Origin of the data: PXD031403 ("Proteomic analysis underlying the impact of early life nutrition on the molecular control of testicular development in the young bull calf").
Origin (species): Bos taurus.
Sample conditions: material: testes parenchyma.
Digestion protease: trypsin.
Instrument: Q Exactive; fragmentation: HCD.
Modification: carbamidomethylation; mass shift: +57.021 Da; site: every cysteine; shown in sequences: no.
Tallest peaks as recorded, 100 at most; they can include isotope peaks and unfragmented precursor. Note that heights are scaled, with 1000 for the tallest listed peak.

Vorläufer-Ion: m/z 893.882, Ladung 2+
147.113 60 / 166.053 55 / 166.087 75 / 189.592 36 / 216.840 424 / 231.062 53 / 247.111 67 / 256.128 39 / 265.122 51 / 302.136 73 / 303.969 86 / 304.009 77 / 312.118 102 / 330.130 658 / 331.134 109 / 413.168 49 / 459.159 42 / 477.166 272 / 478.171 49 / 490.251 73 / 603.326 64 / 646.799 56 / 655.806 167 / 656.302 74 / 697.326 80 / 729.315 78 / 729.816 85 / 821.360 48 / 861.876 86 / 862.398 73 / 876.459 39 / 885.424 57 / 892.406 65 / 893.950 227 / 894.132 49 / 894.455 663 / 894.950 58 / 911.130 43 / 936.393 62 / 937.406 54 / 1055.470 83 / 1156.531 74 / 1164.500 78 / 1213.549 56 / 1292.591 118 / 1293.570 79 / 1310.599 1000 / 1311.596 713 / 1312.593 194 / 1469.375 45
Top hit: DDVM[+15.9949]PGTYCEIDLDK, probability 0.99
Elemental formula: C74H115N17O30S2 | Share of listed intensity explained: 65% | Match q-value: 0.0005 | Protein match: Transmembrane 9 superfamily member (TM9SF3, E1BMF1) | Location: 98-112 | Order taken from the database: Y8-E10, D12-D14
Fragment matches:
| m/z | ion |
|---|---|
| 147.113 | y(1) |
| 231.062 | b(2) |
| 247.111 | int. VM[+15.9949] |
| 256.128 | int. PGT |
| 302.136 | a(3) |
| 312.118 | b(3)-H2O |
| 330.130 | b(3) |
| 331.134 | b(3) iso1 |
| 413.168 | b(4)-CH4SO |
| 459.159 | b(4)-H2O |
| 477.166 | b(4) |
| 478.171 | b(4) iso1 |
| 490.251 | y(4) |
| 603.326 | y(5) |
| 646.799 | y(11)-H2O++ |
| 655.806 | y(11)++ |
| 656.302 | y(11)++ iso1 |
| 729.315 | y(12)++ |
| 729.816 | y(12)++ iso1 |
| 861.876 | prec-CH4SO++ |
| 1055.470 | y(8) |
| 1156.531 | y(9) |
| 1213.549 | y(10) |
| 1292.591 | y(11)-H2O |
| 1293.570 | y(11)-NH3 |
| 1310.599 | y(11) |
| 1311.596 | y(11) iso1 |
| 1312.593 | y(11) iso2 |